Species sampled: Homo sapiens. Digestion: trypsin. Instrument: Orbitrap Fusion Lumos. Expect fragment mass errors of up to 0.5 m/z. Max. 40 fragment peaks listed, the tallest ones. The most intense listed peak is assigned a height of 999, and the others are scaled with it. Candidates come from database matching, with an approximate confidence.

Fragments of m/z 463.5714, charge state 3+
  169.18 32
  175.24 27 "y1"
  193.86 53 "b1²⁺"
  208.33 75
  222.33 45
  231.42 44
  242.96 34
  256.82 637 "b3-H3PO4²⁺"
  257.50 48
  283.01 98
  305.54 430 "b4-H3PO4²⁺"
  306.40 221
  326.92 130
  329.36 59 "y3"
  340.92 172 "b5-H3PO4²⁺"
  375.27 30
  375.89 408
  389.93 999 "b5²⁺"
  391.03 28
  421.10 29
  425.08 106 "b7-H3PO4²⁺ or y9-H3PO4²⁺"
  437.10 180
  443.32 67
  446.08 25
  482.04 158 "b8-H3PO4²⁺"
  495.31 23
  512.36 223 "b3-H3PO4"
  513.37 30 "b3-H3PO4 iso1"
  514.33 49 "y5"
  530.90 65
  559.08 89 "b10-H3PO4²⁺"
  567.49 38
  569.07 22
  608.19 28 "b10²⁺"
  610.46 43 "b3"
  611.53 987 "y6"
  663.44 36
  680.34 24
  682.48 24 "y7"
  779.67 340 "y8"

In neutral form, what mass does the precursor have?
1387.692 Da, calculated as (m/z − 1.00728) × 3.

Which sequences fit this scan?
[TMT6plex]-RGS[Phospho]PAPANPGR
Match confidence: very high